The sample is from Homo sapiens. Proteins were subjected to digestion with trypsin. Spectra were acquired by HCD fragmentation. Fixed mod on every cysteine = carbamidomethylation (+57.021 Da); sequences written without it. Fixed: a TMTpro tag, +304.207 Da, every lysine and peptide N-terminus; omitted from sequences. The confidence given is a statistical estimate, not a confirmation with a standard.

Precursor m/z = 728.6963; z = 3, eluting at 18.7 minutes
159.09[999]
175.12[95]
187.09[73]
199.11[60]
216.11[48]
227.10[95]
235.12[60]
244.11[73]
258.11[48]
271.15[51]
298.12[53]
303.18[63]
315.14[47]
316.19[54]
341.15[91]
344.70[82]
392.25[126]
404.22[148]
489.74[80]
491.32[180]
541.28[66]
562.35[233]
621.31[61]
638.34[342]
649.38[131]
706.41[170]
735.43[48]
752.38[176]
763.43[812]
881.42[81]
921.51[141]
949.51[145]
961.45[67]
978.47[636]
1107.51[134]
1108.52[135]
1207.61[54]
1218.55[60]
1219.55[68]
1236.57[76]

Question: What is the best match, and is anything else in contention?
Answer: SVASGGWQEPENPHTQR
Certainty: confident, 99%

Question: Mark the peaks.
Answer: imm. W = 159.09; y1 = 175.12; int(EP-CO) = 199.11; int(GW-CO) = 216.11; int(EP) = 227.10; int(PH) = 235.12; int(GW) = 244.11; int(QE) = 258.11; y4++ = 271.15; y2 = 303.18; int(WQ) = 315.14; int(PEN) = 341.15; b1 = 392.25; y3 = 404.22; y8++ = 489.74; b2 = 491.32; y4 = 541.28; b3 = 562.35; y5-NH3 = 621.31; y5 = 638.34; b4 = 649.38; b5 = 706.41; a6 = 735.43; y6 = 752.38; b6 = 763.43; y7 = 881.42; a7 = 921.51; b7 = 949.51; y8-NH3 = 961.45; y8 = 978.47; y9 = 1107.51; y9 isotope = 1108.52; y10-NH3 = 1218.55; y10-NH3 isotope = 1219.55

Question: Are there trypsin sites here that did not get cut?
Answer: Missed cleavages: none.

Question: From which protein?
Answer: Dynactin subunit 4 (DCTN4, Q9UJW0), residues 127 to 143.